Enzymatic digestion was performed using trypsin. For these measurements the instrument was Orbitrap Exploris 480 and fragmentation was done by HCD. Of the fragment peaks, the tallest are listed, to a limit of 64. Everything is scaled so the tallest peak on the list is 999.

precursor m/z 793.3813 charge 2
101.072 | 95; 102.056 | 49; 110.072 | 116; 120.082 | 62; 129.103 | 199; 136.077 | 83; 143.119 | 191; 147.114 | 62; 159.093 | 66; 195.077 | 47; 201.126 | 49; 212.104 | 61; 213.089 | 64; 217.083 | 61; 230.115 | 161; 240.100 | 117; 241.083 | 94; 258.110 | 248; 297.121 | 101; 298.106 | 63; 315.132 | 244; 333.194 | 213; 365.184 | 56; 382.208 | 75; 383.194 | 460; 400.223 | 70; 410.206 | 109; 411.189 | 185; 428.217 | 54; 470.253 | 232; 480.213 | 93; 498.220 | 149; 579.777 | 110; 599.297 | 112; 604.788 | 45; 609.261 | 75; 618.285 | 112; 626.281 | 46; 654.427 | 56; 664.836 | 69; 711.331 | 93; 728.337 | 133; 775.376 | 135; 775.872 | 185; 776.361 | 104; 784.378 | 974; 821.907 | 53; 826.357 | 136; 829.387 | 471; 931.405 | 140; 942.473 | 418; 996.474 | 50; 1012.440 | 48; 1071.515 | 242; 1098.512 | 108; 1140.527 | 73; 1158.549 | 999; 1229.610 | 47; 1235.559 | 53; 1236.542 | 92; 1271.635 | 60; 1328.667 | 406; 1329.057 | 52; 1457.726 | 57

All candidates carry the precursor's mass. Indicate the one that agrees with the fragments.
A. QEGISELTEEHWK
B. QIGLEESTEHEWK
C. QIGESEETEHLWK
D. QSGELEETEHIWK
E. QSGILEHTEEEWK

A = QEGISELTEEHWK.

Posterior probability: 0.99
Matched peaks: 101.07: a1, 102.06: immonium E, 110.07: immonium H, 129.10: y1-H2O, 147.11: y1, 159.09: immonium W, 201.13: int. IS, 217.08: int. SE, 230.12: a2, 240.10: b2-H2O, 241.08: b2-NH3, 258.11: b2, 297.12: b3-H2O, 298.11: b3-NH3, 315.13: b3, 333.19: y2, 400.22: a4, 410.21: b4-H2O, 411.19: b4-NH3, 428.22: b4, 470.25: y3, 498.22: b5-NH3, 579.78: y9++, 599.30: y4, 618.29: b11-H2O++, 626.28: b6-H2O, 664.84: y11++, 728.34: y5, 784.38: prec-H2O++, 829.39: y6, 942.47: y7, 1071.52: y8, 1158.55: y9, 1235.56: b11-H2O, 1236.54: b11-NH3, 1271.64: y10